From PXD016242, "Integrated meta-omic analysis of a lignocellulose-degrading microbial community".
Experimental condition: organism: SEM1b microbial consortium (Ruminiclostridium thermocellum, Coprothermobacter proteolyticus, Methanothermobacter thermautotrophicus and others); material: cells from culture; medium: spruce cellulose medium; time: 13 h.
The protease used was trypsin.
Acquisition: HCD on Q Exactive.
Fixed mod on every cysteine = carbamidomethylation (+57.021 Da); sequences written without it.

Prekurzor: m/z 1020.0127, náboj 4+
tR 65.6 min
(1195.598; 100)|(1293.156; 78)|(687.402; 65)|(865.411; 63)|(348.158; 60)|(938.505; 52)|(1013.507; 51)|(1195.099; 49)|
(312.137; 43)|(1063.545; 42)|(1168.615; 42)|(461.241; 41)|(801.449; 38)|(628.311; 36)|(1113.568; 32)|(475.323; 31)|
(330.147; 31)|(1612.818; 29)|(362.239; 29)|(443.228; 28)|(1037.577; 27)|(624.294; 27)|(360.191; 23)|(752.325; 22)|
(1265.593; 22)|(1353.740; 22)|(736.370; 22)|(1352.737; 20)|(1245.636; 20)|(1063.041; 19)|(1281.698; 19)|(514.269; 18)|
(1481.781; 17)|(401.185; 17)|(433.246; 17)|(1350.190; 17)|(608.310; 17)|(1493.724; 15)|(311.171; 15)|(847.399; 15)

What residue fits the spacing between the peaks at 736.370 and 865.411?
Here the gap is 129.041, a match for glutamate (E) with its residue mass of 129.043.

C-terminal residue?
Lysine, symbol K.

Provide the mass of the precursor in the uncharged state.
4076.022 Da, i.e. (m/z − 1.00728) × 4.

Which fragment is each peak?
mz,ion
311.17,internal NPV
330.15,b3-H2O
348.16,b3
360.19,internal PVY
362.24,y3
401.19,internal PMTA
433.25,a4
443.23,b4-H2O
461.24,b4
475.32,y4
514.27,internal PMTAL
608.31,b5
628.31,internal PMTALN
687.40,y6
736.37,b6
801.45,y7
847.40,b7-H2O
865.41,b7
938.51,y8
1013.51,y18 2+
1037.58,y9
1063.04,y19 2+
1063.55,y19 2+ 13C
1113.57,y20 2+
1168.62,y10
1195.10,y21 2+
1195.60,y21 2+ 13C
1265.59,b11
1281.70,y11
1293.16,y23 2+
1350.19,y24 2+
1352.74,y12
1353.74,y12 13C
1481.78,y13
1612.82,y14

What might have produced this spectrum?
ISM[Oxidation]IFQEPMTALNPVYTVGDQIMEAIMVHNPDISKK
Confidence: almost certain, 99%

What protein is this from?
Oligopeptide transport ATP-binding protein AppD (appD, B5Y897, Coprothermobacter proteolyticus), residues 101 to 136.

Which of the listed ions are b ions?
b3, b4, b5, b6, b7 and b11.